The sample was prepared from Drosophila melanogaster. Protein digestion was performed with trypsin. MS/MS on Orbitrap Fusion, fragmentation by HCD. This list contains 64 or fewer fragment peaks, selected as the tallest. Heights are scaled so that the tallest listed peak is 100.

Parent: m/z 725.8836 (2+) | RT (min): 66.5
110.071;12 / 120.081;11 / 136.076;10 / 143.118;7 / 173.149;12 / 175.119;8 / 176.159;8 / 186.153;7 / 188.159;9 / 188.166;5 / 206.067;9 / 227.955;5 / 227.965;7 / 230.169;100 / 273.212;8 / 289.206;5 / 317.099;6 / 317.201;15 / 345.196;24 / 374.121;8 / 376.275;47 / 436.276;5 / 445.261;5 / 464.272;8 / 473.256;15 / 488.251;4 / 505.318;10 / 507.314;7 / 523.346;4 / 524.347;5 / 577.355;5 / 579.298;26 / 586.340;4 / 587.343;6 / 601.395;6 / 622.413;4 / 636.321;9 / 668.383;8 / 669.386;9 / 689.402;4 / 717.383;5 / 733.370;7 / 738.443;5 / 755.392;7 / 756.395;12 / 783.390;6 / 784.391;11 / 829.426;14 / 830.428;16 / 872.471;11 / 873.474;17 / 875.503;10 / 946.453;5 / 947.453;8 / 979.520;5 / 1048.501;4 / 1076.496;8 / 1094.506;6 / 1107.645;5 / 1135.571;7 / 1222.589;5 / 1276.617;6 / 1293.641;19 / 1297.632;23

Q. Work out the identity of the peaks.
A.
m/z 120.081: imm F
m/z 136.076: imm Y
m/z 230.169: intact tag
m/z 289.206: a1
m/z 317.201: b1
m/z 376.275: y1
m/z 436.276: a2
m/z 464.272: b2
m/z 505.318: y2
m/z 579.298: b3
m/z 636.321: b4
m/z 668.383: y3
m/z 755.392: a5
m/z 783.390: b5
m/z 872.471: y5
m/z 946.453: b6

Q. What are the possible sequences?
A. [TMT6plex]-SFDGFYEK[TMT6plex] (secure, 99%)

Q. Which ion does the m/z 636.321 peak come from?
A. The ion observed at m/z 636.321 is b4. It represents the first 4 residues (SFDG), charge 1+.

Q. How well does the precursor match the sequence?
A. By calculation the m/z is 725.8846, which means an error of -1.3 ppm.

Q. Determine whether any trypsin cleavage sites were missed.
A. Count: 0.